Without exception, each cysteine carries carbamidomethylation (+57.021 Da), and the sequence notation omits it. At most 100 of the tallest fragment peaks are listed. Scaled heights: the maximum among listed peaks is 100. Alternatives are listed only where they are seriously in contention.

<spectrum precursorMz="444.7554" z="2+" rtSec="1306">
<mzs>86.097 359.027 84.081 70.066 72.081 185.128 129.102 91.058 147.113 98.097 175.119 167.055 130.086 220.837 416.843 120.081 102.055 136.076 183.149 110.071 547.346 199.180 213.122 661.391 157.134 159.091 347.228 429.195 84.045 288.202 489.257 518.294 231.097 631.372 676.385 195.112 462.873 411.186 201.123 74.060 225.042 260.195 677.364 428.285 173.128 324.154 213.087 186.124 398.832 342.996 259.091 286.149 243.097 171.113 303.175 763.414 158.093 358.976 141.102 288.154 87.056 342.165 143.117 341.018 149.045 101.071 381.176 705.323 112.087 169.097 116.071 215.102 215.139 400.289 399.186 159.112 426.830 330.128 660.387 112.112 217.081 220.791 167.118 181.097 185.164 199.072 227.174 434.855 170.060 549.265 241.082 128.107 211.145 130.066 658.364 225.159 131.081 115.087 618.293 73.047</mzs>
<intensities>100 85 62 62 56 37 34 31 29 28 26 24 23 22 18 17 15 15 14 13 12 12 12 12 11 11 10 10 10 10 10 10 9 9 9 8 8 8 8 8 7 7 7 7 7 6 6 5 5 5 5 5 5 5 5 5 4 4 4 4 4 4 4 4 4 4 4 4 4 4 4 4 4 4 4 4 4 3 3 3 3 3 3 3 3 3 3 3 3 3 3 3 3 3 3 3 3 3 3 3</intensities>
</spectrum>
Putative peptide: [+26.0157]-VSESLSLK [90%]
PTMs: an acetaldehyde adduct on the N-terminus
Monoisotopic mass: 887.4964 Da
Precursor error: -0.2 ppm
Source protein: Alpha-2-macroglobulin (A2M, Q7SIH1)
Protein's organism: Bos taurus
Residues whose order the peaks leave open: none
Peak identities: 86.097: imm. L/I | 84.081: imm. K-NH3 | 72.081: imm. V | 185.128: a2 | 129.102: y1-H2O | 147.113: y1 | 98.097: a1 | 130.086: y1-NH3 | 102.055: imm. E | 547.346: y5 | 213.122: b2 | 347.228: y3 | 429.195: b4 | 84.045: imm. E-H2O | 676.385: y6 | 195.112: b2-H2O | 411.186: b4-H2O | 260.195: y2 | 324.154: b3-H2O | 763.414: y7 | 288.154: internal SLS | 342.165: b3

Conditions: The sample under study is from Plasmodium falciparum 3D7. Sample details: material: asexual blood-stage parasites (saponin-isolated); genotype: PfCullin-2-cDDHA knock-in (HA-tagged); treatment: bait PfCullin-2-HA; extract: anti-HA immunoprecipitate. Proteins were cut into peptides with trypsin. Instrument used: Q Exactive HF. Fragmentation used: HCD.